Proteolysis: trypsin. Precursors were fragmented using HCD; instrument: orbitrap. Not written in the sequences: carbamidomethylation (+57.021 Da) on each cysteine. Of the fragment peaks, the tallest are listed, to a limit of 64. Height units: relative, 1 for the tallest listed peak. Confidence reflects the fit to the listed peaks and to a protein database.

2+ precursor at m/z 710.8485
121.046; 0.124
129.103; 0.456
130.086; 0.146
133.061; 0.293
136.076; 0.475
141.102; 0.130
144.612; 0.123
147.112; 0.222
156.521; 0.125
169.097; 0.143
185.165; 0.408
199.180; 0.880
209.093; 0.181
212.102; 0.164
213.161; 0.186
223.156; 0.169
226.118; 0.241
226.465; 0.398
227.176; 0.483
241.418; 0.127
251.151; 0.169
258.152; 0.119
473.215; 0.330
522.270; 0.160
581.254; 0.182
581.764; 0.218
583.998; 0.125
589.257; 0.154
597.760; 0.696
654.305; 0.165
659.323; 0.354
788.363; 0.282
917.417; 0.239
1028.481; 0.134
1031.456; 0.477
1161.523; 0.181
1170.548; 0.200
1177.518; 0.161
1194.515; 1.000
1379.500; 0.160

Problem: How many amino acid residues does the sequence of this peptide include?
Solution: It contains 11 residues.

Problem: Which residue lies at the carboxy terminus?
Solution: R, arginine.

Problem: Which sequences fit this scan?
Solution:
  LIYNEEHEAFR - secure, 99%

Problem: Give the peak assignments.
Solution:
- 522.270: y4
- 659.323: y5
- 788.363: y6
- 917.417: y7
- 1031.456: y8
- 1194.515: y9
- 597.760: y9(2+)
- 654.305: y10(2+)
- 227.176: b2
- 1028.481: b8
- 589.257: y9-17(2+)
- 199.180: a2
- 136.076: imm Y